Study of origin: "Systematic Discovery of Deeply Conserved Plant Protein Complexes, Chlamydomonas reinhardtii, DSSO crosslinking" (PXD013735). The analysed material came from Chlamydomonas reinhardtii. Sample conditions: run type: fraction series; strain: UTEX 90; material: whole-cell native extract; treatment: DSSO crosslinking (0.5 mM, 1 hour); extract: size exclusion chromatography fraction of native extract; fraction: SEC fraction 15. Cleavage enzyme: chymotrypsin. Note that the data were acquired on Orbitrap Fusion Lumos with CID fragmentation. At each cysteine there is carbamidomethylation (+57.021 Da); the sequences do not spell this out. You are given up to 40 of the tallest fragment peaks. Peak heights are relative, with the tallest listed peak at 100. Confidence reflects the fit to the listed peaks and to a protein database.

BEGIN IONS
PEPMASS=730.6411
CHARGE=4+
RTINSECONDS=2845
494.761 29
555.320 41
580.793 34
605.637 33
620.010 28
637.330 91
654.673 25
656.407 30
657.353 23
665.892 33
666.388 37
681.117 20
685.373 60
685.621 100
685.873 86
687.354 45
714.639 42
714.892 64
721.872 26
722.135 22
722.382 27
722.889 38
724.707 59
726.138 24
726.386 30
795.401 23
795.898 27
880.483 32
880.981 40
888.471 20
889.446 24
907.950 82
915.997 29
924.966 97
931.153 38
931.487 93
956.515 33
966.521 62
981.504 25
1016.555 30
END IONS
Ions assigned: b8²⁺ 494.761 | y11²⁺ 665.892 | y11²⁺ M+1 666.388 | p-CH4SO⁴⁺ 714.639 | y12-NH3²⁺ 714.892 | p-H2O⁴⁺ 726.138 | p-NH3⁴⁺ 726.386 | b14²⁺ 795.401 | b14²⁺ M+1 795.898 | y15²⁺ 880.483 | y15²⁺ M+1 880.981 | y23³⁺ 888.471 | b7 889.446 | y16²⁺ 915.997 | y24³⁺ 931.153 | y24³⁺ M+1 931.487 | b17-H2O²⁺ 956.515 | y17²⁺ 966.521
Match: KQVM[Oxidation]EEKVTATNVDIARVAPKYHLY (0.90)
Monoisotopic mass: 2918.5324 Da | Mass error: +1.0 ppm | Bonds covered: 7 of 24 | From protein: Proteasome subunit alpha type (CHLRE_17g724350v5, A8J6K9) | Protein's organism: Chlamydomonas reinhardtii